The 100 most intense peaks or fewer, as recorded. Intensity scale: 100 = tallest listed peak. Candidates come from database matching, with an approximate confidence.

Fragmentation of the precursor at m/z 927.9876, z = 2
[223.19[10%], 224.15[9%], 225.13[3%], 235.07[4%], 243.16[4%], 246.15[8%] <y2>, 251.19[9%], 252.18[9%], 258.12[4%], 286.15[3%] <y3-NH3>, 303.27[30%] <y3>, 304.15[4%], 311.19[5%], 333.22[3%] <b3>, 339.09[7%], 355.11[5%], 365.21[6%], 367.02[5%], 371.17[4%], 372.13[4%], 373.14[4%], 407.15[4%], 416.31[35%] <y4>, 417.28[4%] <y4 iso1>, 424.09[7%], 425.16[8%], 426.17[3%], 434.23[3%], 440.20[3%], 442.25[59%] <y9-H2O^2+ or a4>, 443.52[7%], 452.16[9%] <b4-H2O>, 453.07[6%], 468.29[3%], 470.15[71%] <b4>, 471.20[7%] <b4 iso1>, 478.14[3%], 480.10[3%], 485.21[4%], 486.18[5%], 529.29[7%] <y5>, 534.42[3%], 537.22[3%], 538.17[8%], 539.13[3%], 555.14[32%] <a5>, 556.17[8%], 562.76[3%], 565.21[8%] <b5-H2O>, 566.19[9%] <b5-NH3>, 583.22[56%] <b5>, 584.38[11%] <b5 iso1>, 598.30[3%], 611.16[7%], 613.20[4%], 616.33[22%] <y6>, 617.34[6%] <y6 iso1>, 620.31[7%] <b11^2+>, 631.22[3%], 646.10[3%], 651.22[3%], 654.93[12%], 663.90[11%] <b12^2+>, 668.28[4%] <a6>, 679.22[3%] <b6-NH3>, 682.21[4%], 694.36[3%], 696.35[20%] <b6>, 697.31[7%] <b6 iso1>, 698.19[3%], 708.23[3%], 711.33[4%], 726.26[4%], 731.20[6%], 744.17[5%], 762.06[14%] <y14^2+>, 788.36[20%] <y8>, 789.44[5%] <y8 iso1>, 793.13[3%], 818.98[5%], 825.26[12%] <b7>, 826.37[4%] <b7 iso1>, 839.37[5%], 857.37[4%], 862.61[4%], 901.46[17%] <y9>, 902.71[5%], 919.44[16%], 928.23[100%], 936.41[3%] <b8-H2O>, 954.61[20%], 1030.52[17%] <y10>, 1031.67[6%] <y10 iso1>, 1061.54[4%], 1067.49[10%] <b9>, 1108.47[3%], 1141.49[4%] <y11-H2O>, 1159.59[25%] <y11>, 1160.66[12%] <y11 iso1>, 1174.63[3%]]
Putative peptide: MSNHILEELGDSILGVK (prob. 99%)
Modified residues: none
Molecular formula: C80H135N21O27S
Precursor mass error: +2.7 ppm
Bond coverage: 12 of 16
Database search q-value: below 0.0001
Organism: Bacillus subtilis

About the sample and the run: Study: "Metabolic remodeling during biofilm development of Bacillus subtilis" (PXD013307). The sample was taken from Bacillus subtilis subsp. subtilis NCIB 3610 = ATCC 6051 = DSM 10. Conditions of this sample: strain: NCIB 3610; material: pellicle biofilm cells; time: 32 h. The proteins underwent trypsin digestion. The experiment used HCD for fragmentation. The fragment scans are low resolution (about ±0.5 m/z).